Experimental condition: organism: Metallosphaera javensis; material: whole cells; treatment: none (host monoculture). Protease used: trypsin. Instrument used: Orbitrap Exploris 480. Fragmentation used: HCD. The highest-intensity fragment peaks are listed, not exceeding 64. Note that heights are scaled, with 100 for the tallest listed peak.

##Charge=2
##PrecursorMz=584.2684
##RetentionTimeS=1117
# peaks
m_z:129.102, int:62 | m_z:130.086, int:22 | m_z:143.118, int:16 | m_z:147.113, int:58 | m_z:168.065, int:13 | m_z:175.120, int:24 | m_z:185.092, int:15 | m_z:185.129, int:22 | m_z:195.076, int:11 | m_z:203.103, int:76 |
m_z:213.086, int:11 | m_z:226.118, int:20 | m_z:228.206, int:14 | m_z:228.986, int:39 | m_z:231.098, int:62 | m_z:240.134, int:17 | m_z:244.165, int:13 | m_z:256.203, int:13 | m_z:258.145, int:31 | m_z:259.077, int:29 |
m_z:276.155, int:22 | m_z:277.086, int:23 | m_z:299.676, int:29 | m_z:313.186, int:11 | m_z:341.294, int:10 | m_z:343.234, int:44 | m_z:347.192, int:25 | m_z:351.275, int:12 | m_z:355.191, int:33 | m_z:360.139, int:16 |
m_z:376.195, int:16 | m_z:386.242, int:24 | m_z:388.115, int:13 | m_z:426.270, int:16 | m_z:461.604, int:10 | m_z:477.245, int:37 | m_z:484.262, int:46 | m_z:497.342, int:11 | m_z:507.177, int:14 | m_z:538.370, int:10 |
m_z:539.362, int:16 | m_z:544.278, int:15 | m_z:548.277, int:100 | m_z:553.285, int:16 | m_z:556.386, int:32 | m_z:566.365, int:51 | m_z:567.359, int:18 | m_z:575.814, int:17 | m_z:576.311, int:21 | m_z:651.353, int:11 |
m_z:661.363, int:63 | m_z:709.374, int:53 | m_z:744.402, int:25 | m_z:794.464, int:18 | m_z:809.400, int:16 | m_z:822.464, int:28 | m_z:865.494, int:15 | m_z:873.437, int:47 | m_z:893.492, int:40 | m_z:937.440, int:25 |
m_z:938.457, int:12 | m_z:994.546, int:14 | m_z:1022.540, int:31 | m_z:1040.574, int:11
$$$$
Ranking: {"TEEM[Oxidation]IATNSR": "99%"}
Modified residues: oxidation on M4 | Elemental formula: C45H78N14O20S | Calculated monoisotopic mass: 1166.5238 Da | Precursor error: -1.3 ppm | Explained intensity: 28% | Bond coverage: 7 of 9
Fragment matches: 548.28 y(5); 203.10 a(2); 661.36 y(6); 231.10 b(2); 477.25 y(4); 937.44 y(8); 744.40 y(7)-CH4SO; 175.12 y(1); 360.14 b(3); 376.20 y(3); 507.18 b(4); 213.09 b(2)-H2O
Probably co-isolated: RNVNPQLAEK (2+, m/z 584.82): 147.11 y(1); 276.16 y(2); 347.19 y(3); 484.26 b(4); 709.37 b(6); 822.46 b(7); 893.49 b(8); 1022.54 b(9)